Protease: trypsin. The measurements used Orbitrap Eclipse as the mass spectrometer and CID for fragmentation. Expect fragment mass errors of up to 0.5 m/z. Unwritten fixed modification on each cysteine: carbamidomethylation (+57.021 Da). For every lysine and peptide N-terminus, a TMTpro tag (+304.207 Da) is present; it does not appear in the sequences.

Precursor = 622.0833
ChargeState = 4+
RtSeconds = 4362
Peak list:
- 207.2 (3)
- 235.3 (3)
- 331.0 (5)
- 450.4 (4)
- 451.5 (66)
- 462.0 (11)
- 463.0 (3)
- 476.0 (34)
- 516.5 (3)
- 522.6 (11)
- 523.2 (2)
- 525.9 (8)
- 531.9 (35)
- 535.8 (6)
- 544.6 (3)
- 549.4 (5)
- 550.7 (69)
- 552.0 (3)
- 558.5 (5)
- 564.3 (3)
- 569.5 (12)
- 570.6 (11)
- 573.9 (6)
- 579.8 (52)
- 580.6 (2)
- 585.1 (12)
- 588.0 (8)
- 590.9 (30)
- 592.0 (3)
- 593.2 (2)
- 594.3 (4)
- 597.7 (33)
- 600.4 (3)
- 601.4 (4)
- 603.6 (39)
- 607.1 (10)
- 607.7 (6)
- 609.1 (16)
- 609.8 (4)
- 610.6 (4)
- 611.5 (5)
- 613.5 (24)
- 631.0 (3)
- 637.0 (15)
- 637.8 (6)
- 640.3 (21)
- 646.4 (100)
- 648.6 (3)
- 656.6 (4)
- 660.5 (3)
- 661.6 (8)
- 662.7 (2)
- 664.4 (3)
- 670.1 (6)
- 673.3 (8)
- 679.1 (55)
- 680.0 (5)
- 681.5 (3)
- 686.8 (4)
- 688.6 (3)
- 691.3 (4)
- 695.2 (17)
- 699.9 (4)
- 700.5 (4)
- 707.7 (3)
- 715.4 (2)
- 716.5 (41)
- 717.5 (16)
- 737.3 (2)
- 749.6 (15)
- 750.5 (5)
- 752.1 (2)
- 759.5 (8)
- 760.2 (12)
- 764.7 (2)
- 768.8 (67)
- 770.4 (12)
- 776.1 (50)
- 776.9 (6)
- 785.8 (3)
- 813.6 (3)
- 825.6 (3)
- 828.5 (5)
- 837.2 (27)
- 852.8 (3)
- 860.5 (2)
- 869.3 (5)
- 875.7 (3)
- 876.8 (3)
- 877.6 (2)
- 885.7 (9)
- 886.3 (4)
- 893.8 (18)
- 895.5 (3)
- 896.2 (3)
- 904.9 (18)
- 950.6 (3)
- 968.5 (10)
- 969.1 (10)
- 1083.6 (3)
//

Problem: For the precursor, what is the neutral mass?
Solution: (m/z − 1.00728) × 4 = 2484.304 Da.

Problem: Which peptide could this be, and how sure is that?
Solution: TYFPHFDVSHGSAQVKG - 0.99

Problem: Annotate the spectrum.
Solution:
mz,ion
476.0,b5++ or y7++
531.9,b11+++
569.5,b2
590.9,y14+++
607.1,b7++
695.2,y11++
716.5,b3
717.5,b3 13C
759.5,b10-H2O++ or y12-H2O++
768.8,y12++ or b10++
837.2,y13++
885.7,y14++